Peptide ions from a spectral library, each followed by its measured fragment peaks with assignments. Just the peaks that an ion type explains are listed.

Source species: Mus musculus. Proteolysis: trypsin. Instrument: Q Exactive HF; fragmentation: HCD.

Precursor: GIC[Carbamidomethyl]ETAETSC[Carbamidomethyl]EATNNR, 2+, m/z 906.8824
133.043	9999 (immonium C(cam))
143.118	4034 (a2)
171.112	1739 (b2)
175.119	3175 (y1)
289.159	3033 (y2)
331.142	4933 (b3)
373.116	2287 (internal C[Carbamidomethyl]ET-H2O)
391.127	4658 (internal C[Carbamidomethyl]ET)
403.203	2368 (y3)
460.186	1034 (b4)
504.252	3418 (y4)
575.291	3987 (y5)
614.259	1517 (b6-H2O)
632.271	1154 (b6)
668.287	1248 (y12-H2O^2+)
704.321	3771 (y6)
864.351	2850 (y7)
951.390	6876 (y8)
1052.440	7773 (y9)
1163.471	1414 (y10-H2O)
1181.482	7460 (y10)
1252.522	7044 (y11)
1353.570	5584 (y12)
Est. probability: 99%